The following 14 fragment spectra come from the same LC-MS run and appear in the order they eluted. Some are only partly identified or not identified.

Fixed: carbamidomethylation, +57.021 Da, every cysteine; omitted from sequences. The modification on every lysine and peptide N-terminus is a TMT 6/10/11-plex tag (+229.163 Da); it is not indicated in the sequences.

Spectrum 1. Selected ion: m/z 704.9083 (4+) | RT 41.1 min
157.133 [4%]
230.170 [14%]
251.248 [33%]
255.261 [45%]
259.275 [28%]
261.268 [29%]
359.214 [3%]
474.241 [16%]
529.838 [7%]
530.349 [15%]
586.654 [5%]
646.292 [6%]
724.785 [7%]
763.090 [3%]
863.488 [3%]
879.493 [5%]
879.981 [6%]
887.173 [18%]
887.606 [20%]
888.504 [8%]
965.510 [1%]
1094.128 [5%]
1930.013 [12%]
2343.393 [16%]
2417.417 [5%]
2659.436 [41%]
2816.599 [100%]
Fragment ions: y(3) +PGK = 530.349; y(4) +K = 887.606; y(6)(2+) +GN = 529.838; y(14) = 2343.393; b(1) +E = 359.214; b(2) +D = 474.241; b(4) +GN(deam) = 646.292; b(10)(2+) = 879.981; b(12) +GN = 1930.013; b(12)(2+) = 965.510; b(13)(3+) +K = 763.090; p = 2816.599; intact tag = 230.170
Ranking:
1) EDGN(deam)KPGKEDGNKPGK, 0.85

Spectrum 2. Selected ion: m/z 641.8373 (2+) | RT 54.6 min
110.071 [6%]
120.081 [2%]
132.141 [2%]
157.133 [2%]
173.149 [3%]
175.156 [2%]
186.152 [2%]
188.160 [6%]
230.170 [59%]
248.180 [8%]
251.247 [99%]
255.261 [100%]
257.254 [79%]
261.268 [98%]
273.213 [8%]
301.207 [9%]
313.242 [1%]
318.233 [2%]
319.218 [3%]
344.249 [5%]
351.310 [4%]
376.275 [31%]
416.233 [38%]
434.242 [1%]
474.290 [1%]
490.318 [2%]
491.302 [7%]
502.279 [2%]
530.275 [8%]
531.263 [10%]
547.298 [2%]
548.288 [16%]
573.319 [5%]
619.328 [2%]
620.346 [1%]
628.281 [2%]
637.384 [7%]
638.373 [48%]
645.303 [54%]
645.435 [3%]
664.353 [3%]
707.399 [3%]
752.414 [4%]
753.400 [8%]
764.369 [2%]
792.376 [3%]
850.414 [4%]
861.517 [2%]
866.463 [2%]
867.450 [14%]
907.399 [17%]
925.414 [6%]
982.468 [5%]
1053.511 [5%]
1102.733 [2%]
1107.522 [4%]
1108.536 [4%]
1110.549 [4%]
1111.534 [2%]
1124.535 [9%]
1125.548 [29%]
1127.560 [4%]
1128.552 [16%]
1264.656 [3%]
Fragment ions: y(1) +K = 376.275; y(2) +N(deam) = 491.302; y(3) +F = 638.373; y(4) +N(deam) = 753.400; y(5) +N = 867.450; y(6) +D = 982.468; b(1) +A = 301.207; b(2) +D = 416.233; b(3) +N = 530.275; b(4) +N(deam) = 645.303; b(5) +F = 792.376; b(6) +N(deam) = 907.399; y(5)-NH3 = 850.414; b(4)-NH3 = 628.281; a(1) = 273.213; a(3) = 502.279; immonium F = 120.081; intact tag = 230.170
Ranking:
1) ADNN(deam)FN(deam)K, 0.95

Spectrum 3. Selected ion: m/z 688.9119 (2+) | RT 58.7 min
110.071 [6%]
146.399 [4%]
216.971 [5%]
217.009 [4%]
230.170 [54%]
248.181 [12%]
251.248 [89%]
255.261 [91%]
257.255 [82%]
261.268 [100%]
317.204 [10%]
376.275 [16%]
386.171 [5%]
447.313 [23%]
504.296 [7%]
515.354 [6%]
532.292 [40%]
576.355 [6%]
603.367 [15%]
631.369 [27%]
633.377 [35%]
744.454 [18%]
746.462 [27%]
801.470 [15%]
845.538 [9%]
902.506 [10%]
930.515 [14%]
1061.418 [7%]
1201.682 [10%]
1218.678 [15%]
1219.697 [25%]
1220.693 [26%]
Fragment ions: y(1) +K = 376.275; y(2) +A = 447.313; y(3) +E = 576.355; y(4) +G = 633.377; y(5) +L = 746.462; y(6) +V = 845.538; b(1) +S = 317.204; b(3) +TN = 532.292; b(4) +V = 631.369; b(5) +L = 744.454; b(6) +G = 801.470; b(7) +E = 930.515; a(3) = 504.296; a(4) = 603.367; intact tag = 230.170
Ranking:
1) STNVLGEAK, 0.99
Termini: one end was not made by the enzyme

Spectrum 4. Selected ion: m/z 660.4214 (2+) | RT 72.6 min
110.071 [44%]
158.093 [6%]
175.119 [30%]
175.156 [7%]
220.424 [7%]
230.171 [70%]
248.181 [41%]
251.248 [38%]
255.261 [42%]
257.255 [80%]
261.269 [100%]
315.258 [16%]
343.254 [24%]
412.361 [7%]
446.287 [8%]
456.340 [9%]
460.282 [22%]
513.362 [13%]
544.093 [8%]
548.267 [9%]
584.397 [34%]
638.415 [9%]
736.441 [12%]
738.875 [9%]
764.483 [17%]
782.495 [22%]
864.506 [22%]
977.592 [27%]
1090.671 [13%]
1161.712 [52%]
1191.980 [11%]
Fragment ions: y(1) +R = 175.119; y(6) = 736.441; y(8) +GA = 864.506; y(9) +L = 977.592; b(1) +L = 343.254; b(2) +L = 456.340; b(3) +G = 513.362; b(4) +A = 584.397; b(6) +PT = 782.495; b(7)(2+) +H = 460.282; y(1)-NH3 = 158.093; b(6)-H2O = 764.483; a(1) = 315.258; immonium H = 110.071; intact tag = 230.171
Ranking:
1) LLGAPTHILR, 0.99

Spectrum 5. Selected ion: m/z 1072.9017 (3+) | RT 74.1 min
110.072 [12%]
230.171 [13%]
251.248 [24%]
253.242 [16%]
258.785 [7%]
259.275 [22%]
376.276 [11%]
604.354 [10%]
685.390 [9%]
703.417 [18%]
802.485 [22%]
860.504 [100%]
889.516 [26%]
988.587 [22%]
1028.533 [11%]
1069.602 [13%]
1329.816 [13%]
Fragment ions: y(1) +K = 376.276; y(6) = 860.504; b(4) = 604.354; b(5) +V = 703.417; b(6) +V = 802.485; b(7) +S = 889.516; b(8) +V = 988.587; immonium H = 110.072; intact tag = 230.171
Ranking:
1) SLSSVVSVTSSSQPVTCNVAHPATNTK, 0.90
Termini: one end was not made by the enzyme

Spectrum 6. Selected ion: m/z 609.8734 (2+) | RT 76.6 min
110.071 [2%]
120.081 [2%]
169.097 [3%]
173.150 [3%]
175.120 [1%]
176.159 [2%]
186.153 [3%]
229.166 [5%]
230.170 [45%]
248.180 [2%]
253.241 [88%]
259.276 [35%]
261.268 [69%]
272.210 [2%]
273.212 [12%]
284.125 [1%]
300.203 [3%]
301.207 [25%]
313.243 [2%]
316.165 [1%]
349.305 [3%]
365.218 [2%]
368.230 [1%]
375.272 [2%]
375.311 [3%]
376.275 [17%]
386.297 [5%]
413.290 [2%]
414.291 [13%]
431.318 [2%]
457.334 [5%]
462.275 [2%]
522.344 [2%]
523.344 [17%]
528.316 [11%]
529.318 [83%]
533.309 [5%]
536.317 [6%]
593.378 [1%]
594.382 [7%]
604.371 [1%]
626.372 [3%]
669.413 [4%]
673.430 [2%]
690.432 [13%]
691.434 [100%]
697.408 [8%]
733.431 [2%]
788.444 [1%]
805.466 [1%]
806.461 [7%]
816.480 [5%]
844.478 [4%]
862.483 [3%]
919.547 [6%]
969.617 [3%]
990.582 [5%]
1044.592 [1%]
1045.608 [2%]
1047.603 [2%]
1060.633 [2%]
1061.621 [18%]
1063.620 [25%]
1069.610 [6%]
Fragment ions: no assignments
Ranking: not identified

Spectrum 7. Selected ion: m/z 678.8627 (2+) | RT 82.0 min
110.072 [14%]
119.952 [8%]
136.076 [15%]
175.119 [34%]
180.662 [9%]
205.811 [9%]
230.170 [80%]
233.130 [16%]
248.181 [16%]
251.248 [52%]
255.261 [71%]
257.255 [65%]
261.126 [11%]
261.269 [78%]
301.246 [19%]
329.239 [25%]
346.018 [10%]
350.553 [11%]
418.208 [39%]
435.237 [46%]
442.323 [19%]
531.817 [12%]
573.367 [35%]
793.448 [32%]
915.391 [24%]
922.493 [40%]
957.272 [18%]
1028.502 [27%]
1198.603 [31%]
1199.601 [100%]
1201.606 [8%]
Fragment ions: y(1) +R = 175.119; y(3) +PY = 435.237; b(1) +V = 329.239; b(2) +L = 442.323; b(3) +M = 573.367; b(5) +YG = 793.448; b(6) +Q(deam) = 922.493; y(3)-NH3 = 418.208; a(1) = 301.246; immonium Y = 136.076; intact tag = 230.170
Ranking:
1) VLMYGQ(deam)PYR, 0.99

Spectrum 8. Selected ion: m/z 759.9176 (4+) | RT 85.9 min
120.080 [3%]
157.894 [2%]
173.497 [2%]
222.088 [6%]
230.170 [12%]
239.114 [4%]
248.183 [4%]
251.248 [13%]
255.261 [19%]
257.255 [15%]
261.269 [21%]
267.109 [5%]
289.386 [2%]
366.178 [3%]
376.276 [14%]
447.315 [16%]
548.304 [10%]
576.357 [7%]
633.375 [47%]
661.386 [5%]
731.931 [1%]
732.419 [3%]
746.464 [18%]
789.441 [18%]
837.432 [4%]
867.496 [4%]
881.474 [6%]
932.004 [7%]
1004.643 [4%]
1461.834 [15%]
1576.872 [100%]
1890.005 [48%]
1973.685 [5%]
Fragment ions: y(1) +K = 376.276; y(2) +A = 447.315; y(3) +E = 576.357; y(4) +G = 633.375; y(5) +L = 746.464; b(3) +NGF = 548.304; b(4) +I = 661.386; b(5) +Q = 789.441; b(9) = 1461.834; b(10) +D = 1576.872; immonium F = 120.080; intact tag = 230.170
Ranking:
1) NGFIQSLKDDPSQSTN(deam)VLGEAK, 0.60
2) NGFIQSLKDDPSQ(deam)STNVLGEAK, 0.20
3) NGFIQSLKDDPSQSTNVLGEAK at M+1, 0.10

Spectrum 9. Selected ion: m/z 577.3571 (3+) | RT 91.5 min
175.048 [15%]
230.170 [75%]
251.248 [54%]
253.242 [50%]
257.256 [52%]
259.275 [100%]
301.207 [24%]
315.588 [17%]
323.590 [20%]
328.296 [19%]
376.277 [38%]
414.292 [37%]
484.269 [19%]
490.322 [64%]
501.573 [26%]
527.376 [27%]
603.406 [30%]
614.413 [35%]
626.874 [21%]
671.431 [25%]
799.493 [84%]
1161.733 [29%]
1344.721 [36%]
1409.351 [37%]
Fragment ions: y(1) +K = 376.277; y(2) +N = 490.322; y(3) +L = 603.406; b(1) +A = 301.207; b(2) +L = 414.292; b(3) +L = 527.376; b(4) +S = 614.413; b(5) +G = 671.431; b(6) +Q = 799.493; intact tag = 230.170
Ranking:
1) ALLSGQLNTLNK, 0.99
Termini: one end was not made by the enzyme

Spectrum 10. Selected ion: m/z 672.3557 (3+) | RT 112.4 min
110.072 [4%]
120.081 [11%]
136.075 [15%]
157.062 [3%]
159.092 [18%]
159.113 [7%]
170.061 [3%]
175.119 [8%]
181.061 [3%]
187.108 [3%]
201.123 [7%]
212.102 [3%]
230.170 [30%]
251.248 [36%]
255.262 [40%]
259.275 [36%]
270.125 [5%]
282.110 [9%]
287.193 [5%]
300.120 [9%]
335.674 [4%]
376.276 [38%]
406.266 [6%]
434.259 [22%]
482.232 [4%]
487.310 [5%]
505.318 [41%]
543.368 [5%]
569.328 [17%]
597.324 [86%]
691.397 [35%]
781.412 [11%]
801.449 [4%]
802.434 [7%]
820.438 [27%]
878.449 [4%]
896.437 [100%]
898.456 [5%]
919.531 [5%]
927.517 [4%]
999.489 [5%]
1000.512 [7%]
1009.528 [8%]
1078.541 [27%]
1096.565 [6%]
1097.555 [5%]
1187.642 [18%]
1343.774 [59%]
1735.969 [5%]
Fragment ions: y(1) +K = 376.276; y(2) +E = 505.318; y(3) +W = 691.397; y(4) +E = 820.438; b(1) +G = 287.193; b(2) +F = 434.259; b(3) +Y = 597.324; b(5) +PS = 781.412; b(6) +D = 896.437; b(7) +I = 1009.528; b(8) +S = 1096.565; y(2)-H2O = 487.310; y(4)-H2O = 802.434; b(8)-H2O = 1078.541; a(2) = 406.266; a(3) = 569.328; internal-SV-CO = 159.113; internal-SV = 187.108; internal-IS = 201.123; internal-PSD-H2O = 282.110; internal-PSD = 300.120; immonium F = 120.081; immonium Y = 136.075; immonium W = 159.092; intact tag = 230.170
Ranking:
1) GFYPSDISVEWEK, 0.99
Termini: one end was not made by the enzyme

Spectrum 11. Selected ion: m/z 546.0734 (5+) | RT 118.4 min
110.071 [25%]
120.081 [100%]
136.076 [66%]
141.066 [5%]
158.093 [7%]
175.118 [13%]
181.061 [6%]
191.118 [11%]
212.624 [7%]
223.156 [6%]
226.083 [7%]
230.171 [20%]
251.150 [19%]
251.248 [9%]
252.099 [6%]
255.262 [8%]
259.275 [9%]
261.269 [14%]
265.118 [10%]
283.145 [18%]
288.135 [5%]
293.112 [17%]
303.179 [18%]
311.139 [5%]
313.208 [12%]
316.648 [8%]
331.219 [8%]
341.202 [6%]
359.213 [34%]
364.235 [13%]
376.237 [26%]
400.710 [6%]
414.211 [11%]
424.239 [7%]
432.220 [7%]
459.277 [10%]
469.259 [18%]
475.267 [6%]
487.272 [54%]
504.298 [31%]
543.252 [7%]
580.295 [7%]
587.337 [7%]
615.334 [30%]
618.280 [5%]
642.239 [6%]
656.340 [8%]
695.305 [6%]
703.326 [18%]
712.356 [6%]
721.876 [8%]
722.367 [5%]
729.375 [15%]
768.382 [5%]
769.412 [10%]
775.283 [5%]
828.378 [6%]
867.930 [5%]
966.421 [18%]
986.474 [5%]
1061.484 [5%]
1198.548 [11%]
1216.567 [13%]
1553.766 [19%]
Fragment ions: y(1) +R = 175.118; y(2) +Q = 303.179; y(3) +E = 432.220; b(1) +E = 359.213; b(2) +Q = 487.272; b(3) +Q = 615.334; b(4) +N = 729.375; y(1)-NH3 = 158.093; y(3)-H2O = 414.211; y(4)-H2O = 543.252; b(2)-H2O = 469.259; b(4)-NH3 = 712.356; a(1) = 331.219; a(2) = 459.277; a(3) = 587.337; internal-YE-CO = 265.118; internal-FY-CO = 283.145; internal-YE = 293.112; internal-FY = 311.139; immonium F = 120.081; immonium Y = 136.076; intact tag = 230.171
Ranking:
1) EQQNAFYEILNM(ox)PNLNEEQR at M+1, 0.55
2) EQQNAFYEILNMP(ox)NLNEEQR at M+1, 0.10

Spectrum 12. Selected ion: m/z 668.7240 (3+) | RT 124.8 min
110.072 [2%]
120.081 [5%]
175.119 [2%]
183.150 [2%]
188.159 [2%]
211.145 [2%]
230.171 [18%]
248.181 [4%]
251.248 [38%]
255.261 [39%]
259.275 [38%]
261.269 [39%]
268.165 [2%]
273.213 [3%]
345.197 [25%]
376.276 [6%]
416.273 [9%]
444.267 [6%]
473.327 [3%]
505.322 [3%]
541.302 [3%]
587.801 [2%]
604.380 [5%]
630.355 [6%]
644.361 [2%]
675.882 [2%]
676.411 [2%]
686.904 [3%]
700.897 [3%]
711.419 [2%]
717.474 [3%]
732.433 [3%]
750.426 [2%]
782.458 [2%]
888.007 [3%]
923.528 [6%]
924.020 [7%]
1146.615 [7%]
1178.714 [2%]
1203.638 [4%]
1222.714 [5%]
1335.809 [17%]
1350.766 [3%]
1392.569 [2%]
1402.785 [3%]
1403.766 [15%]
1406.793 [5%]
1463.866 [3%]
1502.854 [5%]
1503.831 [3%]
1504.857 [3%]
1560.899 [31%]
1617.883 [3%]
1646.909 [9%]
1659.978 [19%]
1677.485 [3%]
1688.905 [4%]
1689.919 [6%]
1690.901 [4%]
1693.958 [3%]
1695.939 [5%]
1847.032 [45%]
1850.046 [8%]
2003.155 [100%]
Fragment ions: no assignments
Ranking: not identified

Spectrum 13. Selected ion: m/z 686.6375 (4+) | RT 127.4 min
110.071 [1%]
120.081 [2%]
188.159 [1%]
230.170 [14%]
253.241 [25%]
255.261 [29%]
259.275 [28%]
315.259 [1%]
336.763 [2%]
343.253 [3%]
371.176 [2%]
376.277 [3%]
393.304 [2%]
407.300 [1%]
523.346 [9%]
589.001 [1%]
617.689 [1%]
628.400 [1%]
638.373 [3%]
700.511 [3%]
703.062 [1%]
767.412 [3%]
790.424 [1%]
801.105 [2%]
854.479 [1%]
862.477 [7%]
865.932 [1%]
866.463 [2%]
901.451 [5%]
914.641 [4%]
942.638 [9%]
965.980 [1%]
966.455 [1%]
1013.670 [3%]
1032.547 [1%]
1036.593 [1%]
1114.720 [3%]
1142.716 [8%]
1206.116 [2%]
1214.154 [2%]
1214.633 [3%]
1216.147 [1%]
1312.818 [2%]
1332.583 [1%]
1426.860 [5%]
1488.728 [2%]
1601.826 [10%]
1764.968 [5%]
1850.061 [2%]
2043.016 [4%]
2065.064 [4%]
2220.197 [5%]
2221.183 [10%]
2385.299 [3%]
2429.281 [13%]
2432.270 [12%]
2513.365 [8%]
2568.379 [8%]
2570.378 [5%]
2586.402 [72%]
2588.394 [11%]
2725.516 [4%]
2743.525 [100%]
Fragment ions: no assignments
Ranking: unassigned

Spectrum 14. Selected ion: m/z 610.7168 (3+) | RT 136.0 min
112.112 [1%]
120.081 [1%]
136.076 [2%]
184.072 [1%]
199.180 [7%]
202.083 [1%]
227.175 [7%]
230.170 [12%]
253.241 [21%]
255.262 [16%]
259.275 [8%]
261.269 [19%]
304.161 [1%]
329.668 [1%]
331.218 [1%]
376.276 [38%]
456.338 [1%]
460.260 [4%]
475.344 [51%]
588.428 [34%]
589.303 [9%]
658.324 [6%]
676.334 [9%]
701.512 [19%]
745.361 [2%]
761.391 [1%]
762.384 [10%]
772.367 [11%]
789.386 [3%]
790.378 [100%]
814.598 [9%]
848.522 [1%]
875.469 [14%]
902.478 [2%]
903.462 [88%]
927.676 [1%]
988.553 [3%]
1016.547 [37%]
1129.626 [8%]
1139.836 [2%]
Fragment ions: y(1) +K = 376.276; y(2) +V = 475.344; y(3) +L = 588.428; y(4) +L = 701.512; y(5) +L = 814.598; y(6) +L = 927.676; b(1) +T = 331.218; b(2) +Q(deam) = 460.260; b(3) +E = 589.303; b(4) +S = 676.334; b(5) +N = 790.378; b(6) +L = 903.462; b(7) +L = 1016.547; b(8) +L = 1129.626; b(4)-H2O = 658.324; b(5)-H2O = 772.367; a(5) = 762.384; a(6) = 875.469; a(7) = 988.553; internal-SN-H2O = 184.072; internal-LL-CO = 199.180; internal-SN = 202.083; internal-LL = 227.175; intact tag = 230.170
Ranking:
1) TQ(deam)ESNLLLLLVK, 0.99

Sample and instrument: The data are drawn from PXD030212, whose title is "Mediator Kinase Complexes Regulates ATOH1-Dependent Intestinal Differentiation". The sample comes from Mus musculus. The sample: material: small intestinal organoids. Cleaved with trypsin. The data come from Orbitrap Exploris 480.